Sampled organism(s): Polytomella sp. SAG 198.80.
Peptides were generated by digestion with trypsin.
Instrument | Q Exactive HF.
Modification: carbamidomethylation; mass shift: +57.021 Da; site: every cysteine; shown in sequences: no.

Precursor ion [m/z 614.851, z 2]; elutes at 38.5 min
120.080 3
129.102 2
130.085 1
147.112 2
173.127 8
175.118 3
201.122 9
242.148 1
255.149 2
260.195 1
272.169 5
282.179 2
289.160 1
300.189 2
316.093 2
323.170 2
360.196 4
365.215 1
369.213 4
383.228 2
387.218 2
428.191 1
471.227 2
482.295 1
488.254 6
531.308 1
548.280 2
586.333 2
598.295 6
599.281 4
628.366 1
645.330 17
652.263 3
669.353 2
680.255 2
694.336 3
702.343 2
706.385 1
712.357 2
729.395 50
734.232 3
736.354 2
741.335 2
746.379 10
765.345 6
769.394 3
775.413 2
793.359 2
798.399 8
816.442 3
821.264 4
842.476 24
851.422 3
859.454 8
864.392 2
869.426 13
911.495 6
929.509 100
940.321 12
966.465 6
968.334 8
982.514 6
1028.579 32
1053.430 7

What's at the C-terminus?
The residue is arginine (R).

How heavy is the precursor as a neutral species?
With 1.00728 as the proton mass, (m/z − 1.00728) × 2 = 1227.687 Da.

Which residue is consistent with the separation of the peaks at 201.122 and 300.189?
The gap comes to 99.067. The residue that fits is valine (V), residue mass 99.068.

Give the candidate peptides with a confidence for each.
SLVSLIQQAGGR
Assignment confidence: confident
Also possible: none

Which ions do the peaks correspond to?
173.13 a2 | 175.12 y1 | 201.12 b2 | 242.15 internal IQ | 282.18 b3-H2O | 289.16 y3 | 300.19 b3 | 360.20 y4 | 369.21 b4-H2O | 387.22 b4 | 471.23 y5-NH3 | 482.30 b5-H2O | 488.25 y5 | 599.28 y6-NH3 | 729.40 y7 | 842.48 y8 | 911.50 y9-H2O | 929.51 y9 | 1028.58 y10